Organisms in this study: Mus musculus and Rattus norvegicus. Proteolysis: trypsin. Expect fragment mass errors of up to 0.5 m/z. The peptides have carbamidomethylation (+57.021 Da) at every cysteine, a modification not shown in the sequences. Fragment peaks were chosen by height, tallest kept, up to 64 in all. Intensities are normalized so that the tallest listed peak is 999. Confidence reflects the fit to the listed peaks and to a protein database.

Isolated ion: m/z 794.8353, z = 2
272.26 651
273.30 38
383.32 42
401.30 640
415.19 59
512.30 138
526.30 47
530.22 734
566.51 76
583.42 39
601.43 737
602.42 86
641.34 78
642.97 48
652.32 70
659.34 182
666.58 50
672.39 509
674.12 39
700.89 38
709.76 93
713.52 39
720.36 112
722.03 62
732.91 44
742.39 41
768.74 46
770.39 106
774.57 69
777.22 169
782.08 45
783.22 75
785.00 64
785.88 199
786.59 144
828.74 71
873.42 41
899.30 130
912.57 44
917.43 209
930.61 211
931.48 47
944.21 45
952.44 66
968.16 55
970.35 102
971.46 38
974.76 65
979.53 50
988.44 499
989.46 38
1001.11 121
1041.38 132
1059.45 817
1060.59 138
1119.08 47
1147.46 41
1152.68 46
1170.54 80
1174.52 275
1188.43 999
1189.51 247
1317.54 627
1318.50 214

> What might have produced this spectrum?
GLDEDEEEAAEEPR, probability 99%

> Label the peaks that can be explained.
272.26: y2
383.32: y3-H2O
401.30: y3
415.19: b4
512.30: b5-H2O or y4-H2O
530.22: b5 or y4
583.42: y5-H2O
601.43: y5
602.42: y5+i
641.34: b6-H2O
652.32: y11²⁺
659.34: b6
672.39: y6
709.76: y12²⁺
770.39: b7-H2O
785.88: prec-H2O²⁺
899.30: b8-H2O
912.57: y8-H2O
917.43: b8
930.61: y8
931.48: y8+i
970.35: b9-H2O
971.46: b9-H2O+i
988.44: b9
989.46: b9+i
1041.38: b10-H2O
1059.45: y9 or b10
1170.54: b11-H2O
1174.52: y10
1188.43: b11
1189.51: b11+i
1317.54: b12
1318.50: b12+i

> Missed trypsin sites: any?
No missed sites.

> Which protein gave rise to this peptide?
InaF motif containing 2 (Inafm2, A0A1L1STD6, Mus musculus), residues 137 to 150.

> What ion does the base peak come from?
mz=1188.43; ion=b11; description=the first 11 residues (GLDEDEEEAAE), charge 1+